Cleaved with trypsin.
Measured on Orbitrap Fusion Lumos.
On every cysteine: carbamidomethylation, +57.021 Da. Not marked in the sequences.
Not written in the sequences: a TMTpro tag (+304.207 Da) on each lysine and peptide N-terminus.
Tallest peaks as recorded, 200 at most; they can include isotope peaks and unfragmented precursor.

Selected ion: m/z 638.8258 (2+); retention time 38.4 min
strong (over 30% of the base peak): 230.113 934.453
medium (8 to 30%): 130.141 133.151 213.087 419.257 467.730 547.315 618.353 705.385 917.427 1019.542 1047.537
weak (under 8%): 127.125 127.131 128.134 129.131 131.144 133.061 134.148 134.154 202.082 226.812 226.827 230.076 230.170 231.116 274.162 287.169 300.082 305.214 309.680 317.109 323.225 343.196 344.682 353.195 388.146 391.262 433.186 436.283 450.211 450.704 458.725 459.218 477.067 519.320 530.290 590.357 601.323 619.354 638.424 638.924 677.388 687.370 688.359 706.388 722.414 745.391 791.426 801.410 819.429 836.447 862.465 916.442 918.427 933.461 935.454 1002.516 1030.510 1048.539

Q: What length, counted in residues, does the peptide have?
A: The peptide is 9 residues long.

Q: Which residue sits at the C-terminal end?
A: N = asparagine.

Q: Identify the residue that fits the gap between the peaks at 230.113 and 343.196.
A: The peaks are 113.083 apart, matching leucine or isoleucine (L/I) with residue mass 113.084.

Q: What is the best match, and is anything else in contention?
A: NQASNDLPN [99%]

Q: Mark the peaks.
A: 127.125 tag reporter | 127.131 tag reporter | 128.134 tag reporter | 129.131 tag reporter | 130.141 tag reporter | 131.144 tag reporter | 133.151 tag reporter | 134.148 tag reporter | 134.154 tag reporter | 202.082 int. SN | 213.087 y2-NH3 | 230.076 int. ND | 230.113 y2 | 231.116 y2 iso1 | 305.214 whole tag | 317.109 int. SND | 343.196 y3 | 388.146 int. ASND | 391.262 a1 | 419.257 b1 | 519.320 a2 | 530.290 b2-NH3 | 547.315 b2 | 590.357 a3 | 601.323 b3-NH3 | 618.353 b3 | 619.354 b3 iso1 | 677.388 a4 | 687.370 b4-H2O | 688.359 b4-NH3 | 705.385 b4 | 706.388 b4 iso1 | 801.410 b5-H2O | 819.429 b5 | 916.442 b6-H2O | 917.427 b6-NH3 | 918.427 b6-NH3 iso1 | 934.453 b6 | 935.454 b6 iso1 | 1019.542 a7 | 1030.510 b7-NH3 | 1047.537 b7 | 1048.539 b7 iso1

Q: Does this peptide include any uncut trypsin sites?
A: No site was missed.

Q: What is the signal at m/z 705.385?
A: m/z 705.385 is due to b4, that is, the first 4 residues (NQAS), charge 1+.

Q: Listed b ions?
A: b1, b2, b3, b4, b5, b6 and b7.